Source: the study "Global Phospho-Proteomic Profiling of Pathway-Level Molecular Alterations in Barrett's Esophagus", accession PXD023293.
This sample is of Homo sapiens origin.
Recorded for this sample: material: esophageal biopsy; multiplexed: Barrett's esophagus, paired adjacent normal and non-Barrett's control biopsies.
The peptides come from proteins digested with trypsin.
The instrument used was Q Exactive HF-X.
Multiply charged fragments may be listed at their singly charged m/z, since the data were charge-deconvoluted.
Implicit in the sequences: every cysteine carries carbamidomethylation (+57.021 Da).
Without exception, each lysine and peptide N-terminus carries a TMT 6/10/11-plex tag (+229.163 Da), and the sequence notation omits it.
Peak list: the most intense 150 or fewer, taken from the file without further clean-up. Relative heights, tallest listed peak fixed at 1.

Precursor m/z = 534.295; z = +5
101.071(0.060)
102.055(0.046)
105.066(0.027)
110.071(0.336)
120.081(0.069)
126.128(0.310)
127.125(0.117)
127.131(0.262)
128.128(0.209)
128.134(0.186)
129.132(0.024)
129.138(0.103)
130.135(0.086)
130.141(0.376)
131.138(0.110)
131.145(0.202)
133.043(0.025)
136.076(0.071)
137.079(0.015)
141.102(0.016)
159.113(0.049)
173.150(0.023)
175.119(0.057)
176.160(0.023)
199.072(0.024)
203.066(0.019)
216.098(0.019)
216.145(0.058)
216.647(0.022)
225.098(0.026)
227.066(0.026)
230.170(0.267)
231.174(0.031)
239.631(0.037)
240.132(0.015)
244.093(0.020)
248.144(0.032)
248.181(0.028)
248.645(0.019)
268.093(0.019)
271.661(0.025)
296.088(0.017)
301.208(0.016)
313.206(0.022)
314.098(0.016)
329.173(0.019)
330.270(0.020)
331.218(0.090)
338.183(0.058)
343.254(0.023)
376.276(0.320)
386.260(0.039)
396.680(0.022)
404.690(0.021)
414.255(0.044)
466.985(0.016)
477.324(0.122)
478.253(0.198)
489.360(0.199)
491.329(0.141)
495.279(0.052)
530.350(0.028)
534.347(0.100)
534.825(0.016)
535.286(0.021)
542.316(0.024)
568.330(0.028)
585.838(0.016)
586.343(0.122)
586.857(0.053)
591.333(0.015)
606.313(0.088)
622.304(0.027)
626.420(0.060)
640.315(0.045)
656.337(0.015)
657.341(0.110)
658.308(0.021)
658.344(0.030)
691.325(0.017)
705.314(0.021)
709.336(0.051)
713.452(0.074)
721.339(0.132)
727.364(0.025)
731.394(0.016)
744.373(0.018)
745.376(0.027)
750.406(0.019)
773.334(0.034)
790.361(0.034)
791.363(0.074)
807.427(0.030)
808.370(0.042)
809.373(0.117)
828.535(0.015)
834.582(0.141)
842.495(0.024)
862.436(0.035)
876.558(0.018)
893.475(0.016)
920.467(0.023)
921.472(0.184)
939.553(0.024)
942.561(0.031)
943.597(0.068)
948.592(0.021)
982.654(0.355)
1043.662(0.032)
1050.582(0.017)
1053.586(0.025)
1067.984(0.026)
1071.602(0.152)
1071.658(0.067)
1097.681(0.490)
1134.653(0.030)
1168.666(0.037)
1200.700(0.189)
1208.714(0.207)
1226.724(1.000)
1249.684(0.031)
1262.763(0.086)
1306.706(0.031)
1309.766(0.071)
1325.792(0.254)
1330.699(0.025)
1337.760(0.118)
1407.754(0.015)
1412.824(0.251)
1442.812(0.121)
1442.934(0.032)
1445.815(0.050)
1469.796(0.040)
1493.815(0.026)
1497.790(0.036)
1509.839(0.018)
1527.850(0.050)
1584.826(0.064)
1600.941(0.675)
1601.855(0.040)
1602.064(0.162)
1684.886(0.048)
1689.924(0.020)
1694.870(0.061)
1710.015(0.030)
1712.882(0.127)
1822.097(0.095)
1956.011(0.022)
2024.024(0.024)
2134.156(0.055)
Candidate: LQDKQEHCSQLESHLK, 0.99
Theoretical neutral mass: 2666.4419 Da; Share of listed intensity explained: 38%; Backbone bonds with an ion: 14 of 15; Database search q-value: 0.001; Protein match: Early endosome antigen 1 (EEA1, Q15075); Measured neutral mass: 2666.439 Da; Residues the ladder does not order: Q2-D3
Labelled peaks: 101.071 Q immonium, 102.055 E immonium, 110.071 H immonium, 126.128 tag reporter, 127.125 tag reporter, 127.131 tag reporter, 128.128 tag reporter, 128.134 tag reporter, 129.132 tag reporter, 129.138 tag reporter, 130.135 tag reporter, 130.141 tag reporter, 131.138 tag reporter, 131.145 tag reporter, 133.043 C(cam) immonium, 230.170 cleaved tag, 231.174 cleaved tag isotope, 338.183 internal SHL, 343.254 b1, 376.276 y1, 489.360 y2, 568.330 b3-H2O, 585.838 y8^2+, 586.343 b3, 626.420 y3, 657.341 y9-NH3^2+, 713.452 y4, 842.495 y5, 943.597 b4, 1043.662 a5, 1071.658 b5, 1200.700 b6, 1309.766 a7, 1330.699 y9, 1337.760 b7, 1469.796 a8, 1497.790 b8, 1584.826 b9, 1684.886 a10, 1694.870 b10-H2O, 1712.882 b10, 2024.024 b13-H2O